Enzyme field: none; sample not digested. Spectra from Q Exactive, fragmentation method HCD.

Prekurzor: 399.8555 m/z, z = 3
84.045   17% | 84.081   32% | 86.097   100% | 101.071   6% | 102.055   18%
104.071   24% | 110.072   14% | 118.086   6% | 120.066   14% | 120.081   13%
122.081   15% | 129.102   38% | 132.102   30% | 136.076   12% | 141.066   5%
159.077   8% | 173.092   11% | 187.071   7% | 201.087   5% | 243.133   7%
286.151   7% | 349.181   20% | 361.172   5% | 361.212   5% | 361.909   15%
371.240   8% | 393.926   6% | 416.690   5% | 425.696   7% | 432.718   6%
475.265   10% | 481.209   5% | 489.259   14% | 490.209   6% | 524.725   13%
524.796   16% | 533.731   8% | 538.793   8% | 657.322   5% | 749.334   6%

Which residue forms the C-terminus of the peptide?
Leucine or isoleucine, symbol L/I.

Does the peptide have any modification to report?
Modifications to report: none.

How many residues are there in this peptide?
Number of residues: 9.

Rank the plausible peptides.
YERYHTESL [95%]

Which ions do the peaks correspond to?
mz,ion
132.102,y1
749.334,b5
425.696,b6^2
490.209,b7^2
533.731,b8^2
416.690,b6-18^2
481.209,b7-18^2
524.725,b8-18^2
84.045,imm(E-18)
86.097,imm(L/I)
102.055,imm(E)
110.072,imm(H)
136.076,imm(Y)

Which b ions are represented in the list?
b5, b6, b7 and b8.

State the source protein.
Protein HEXIM1 (HEXIM1, O94992), residues 271 to 279.